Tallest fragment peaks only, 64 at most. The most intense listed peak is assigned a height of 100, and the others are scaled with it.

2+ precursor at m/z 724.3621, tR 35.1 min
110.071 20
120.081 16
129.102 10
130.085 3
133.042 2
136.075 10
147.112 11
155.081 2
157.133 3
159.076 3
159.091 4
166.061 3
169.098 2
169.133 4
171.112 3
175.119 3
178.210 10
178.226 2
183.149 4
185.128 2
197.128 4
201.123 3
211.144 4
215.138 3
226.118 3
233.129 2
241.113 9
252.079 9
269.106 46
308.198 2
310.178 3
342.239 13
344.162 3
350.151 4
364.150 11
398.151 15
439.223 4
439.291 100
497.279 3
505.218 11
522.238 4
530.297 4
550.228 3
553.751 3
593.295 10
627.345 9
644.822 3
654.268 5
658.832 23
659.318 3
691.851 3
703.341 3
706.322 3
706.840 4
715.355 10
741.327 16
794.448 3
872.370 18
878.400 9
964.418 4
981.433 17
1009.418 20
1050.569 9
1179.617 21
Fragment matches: 342.24: y3, 439.29: y4, 794.45: y7, 1050.57: y9, 1179.62: y10, 269.11: b2, 398.15: b3, 654.27: b5, 872.37: b7, 1009.42: b8, 505.22: b8 2+, 553.75: b9 2+, 241.11: a2, 981.43: a8, 715.36: p-H2O 2+, 183.15: int PL-CO, 211.14: int PL, 308.20: int PPL, 110.07: Imm-H, 120.08: Imm-F
Best hit: MHEQQFAHPPLL
ID confidence: near certain, 99%
Modifications: none
Elemental formula: C66H98N18O17S
Precursor error: +1.3 ppm
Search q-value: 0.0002
Precursor neutral mass: 1446.710 Da

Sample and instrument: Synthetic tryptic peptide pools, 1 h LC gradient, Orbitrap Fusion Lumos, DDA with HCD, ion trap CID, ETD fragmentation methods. Conditions of this sample: run type: standard; material: synthetic tryptic peptide pool. Fragmentation was done with HCD. Source: synthetic peptides.